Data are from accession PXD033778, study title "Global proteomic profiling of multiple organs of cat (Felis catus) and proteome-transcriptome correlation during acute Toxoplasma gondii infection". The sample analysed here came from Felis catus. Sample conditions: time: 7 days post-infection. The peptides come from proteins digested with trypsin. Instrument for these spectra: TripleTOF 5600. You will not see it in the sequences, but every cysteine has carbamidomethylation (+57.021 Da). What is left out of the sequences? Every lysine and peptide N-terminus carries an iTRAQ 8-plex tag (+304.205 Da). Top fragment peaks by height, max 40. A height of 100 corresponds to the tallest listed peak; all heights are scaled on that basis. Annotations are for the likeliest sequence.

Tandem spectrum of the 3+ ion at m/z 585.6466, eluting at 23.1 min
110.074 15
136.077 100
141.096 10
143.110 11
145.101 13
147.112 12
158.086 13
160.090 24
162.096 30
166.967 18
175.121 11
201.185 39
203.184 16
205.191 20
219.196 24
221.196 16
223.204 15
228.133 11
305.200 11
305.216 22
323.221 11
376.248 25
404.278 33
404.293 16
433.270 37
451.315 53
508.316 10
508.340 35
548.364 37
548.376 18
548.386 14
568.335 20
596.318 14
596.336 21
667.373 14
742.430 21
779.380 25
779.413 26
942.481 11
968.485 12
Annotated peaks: 136.077 imm Y; 404.278 b1; 451.315 y1; 508.340 y2; 596.318 y8++; 742.430 y4; 779.413 b4; 942.481 b5
Call: VCSQYAAYGK
How sure: firm, 99%
Modified residues: only the fixed ones; Monoisotopic mass: 1753.9283 Da; Mass error: -5.9 ppm; Explained intensity: 33%; Source protein: Vitamin D-binding protein (GC, A0ABI7XRM3); Protein's organism: Felis catus; Residues whose order the peaks leave open: S3-Q4, A7-Y8